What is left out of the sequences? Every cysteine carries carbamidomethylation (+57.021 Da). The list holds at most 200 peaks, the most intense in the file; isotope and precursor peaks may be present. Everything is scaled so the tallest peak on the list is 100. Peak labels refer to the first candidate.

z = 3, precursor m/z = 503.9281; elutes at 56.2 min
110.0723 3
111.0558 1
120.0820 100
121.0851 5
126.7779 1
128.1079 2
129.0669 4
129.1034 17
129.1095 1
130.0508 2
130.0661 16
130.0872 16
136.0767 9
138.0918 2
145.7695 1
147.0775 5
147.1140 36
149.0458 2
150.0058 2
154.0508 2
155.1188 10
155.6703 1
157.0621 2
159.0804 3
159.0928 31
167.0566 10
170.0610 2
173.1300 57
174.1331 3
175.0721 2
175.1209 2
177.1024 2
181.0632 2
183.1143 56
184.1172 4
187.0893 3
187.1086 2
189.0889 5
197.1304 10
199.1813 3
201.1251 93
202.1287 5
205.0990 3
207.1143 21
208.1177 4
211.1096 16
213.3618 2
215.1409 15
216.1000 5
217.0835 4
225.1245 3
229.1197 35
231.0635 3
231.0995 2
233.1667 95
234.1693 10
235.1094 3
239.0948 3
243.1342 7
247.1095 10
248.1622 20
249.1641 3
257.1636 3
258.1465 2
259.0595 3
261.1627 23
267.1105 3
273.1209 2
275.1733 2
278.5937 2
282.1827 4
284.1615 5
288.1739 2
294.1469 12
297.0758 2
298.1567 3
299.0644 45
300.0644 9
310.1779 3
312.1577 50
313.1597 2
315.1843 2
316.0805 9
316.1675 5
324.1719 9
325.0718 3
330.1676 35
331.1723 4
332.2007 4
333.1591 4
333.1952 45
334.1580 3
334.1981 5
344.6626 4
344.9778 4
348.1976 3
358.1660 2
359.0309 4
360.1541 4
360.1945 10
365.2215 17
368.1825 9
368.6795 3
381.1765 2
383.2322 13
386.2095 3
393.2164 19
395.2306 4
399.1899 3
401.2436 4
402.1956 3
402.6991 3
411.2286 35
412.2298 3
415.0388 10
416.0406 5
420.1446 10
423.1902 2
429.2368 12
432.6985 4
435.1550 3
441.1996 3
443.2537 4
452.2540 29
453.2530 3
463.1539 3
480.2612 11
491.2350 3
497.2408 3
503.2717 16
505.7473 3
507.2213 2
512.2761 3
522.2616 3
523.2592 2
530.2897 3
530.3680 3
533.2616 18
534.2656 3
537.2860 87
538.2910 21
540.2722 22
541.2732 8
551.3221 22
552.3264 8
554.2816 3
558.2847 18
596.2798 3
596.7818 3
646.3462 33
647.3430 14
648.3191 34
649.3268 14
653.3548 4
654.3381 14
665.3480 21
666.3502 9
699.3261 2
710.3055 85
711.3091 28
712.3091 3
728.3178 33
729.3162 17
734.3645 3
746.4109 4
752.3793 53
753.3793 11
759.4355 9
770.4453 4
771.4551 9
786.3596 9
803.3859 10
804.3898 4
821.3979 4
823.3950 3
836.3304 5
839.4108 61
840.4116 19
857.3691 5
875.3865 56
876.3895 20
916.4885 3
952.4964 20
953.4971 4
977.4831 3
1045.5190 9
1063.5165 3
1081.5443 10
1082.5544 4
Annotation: 120.0820 -> imm(F), 201.1251 -> a2, 537.2860 -> y4, 839.4108 -> y7, 752.3793 -> y6, 312.1577 -> b3-18, 333.1952 -> y2, 147.1140 -> y1, 330.1676 -> b3, 229.1197 -> b2, 411.2286 -> b4-18, 648.3191 -> y5-17, 159.0928 -> imm(W), 540.2722 -> b5-18, 538.2910 -> y4 iso1, 665.3480 -> y5, 952.4964 -> y8, 840.4116 -> y7 iso1, 558.2847 -> b5, 129.1034 -> y1-18, 211.1096 -> b2-18, 130.0872 -> y1-17, 215.1409 -> int EL-28, 649.3268 -> y5-17 iso1, 429.2368 -> b4, 480.2612 -> y3, 753.3793 -> y6 iso1, 1081.5443 -> y9, 368.1825 -> y6-17^2+, 666.3502 -> y5 iso1, 541.2732 -> b5-18 iso1, 243.1342 -> int EL, 147.0775 -> int SS-28, 202.1287 -> a2 iso1, 216.1000 -> int SQ, 316.1675 -> y2-17, 334.1981 -> y2 iso1, 121.0851 -> imm(F) iso1, 331.1723 -> b3 iso1, 953.4971 -> y8 iso1, 443.2537 -> int TVEL, 821.3979 -> y7-18, 653.3548 -> b6-18, 401.2436 -> a4, 360.1541 -> int SSQG, 1082.5544 -> y9 iso1, 333.1591 -> int QGF, 225.1245 -> int EL-18, 412.2298 -> b4-18 iso1, 205.0990 -> int GF, 530.2897 -> a5, 734.3645 -> y6-18, 334.1580 -> int FW, 1063.5165 -> y9-18, 175.0721 -> int SS, 177.1024 -> int GF-28, 315.1843 -> y2-18, 313.1597 -> b3-18 iso1, 157.0621 -> int SS-18, 273.1209 -> int SQG
Top candidate: EVTVELSSQGFWK (confident, 99%)
Modifications: none
Formula: C69H104N16O22
Error: +7.5 ppm
Bonds covered: 11 of 12
Residues whose order the peaks leave open: E1-V2

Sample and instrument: The specimen is from Homo sapiens. Digestion was done with trypsin. Acquired with HCD fragmentation.